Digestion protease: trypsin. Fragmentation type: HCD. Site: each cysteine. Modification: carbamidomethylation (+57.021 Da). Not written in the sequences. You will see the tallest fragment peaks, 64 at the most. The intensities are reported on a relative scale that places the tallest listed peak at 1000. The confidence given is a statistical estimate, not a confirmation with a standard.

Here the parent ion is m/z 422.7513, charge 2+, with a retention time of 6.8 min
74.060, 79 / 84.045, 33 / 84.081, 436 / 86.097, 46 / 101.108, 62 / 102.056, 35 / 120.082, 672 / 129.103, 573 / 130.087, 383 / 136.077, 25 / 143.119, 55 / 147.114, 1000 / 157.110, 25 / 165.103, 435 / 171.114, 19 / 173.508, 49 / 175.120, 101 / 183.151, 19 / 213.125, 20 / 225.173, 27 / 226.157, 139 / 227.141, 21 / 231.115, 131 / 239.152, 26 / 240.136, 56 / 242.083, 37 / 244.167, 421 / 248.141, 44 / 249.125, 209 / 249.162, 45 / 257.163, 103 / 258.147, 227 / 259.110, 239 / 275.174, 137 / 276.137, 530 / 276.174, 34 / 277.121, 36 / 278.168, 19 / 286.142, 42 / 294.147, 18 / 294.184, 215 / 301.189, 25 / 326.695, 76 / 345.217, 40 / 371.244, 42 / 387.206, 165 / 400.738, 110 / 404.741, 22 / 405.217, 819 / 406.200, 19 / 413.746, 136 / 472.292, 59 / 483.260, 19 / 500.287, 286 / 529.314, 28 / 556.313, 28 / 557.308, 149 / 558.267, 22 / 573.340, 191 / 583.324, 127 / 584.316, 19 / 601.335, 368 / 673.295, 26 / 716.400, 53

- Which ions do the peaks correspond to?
  74.060 = immonium T; 84.045 = immonium E-H2O; 84.081 = immonium K-NH3; 86.097 = immonium L/I; 101.108 = immonium K; 102.056 = immonium E; 129.103 = y1-H2O; 130.087 = y1-NH3; 147.114 = y1; 226.157 = y2-H2O; 227.141 = y2-NH3; 244.167 = y2; 345.217 = y3; 371.244 = b3; 413.746 = p-H2O^2; 472.292 = a4; 483.260 = b4-NH3; 500.287 = b4; 573.340 = a5; 583.324 = b5-H2O; 601.335 = b5

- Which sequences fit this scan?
  1. RITETPK: 99%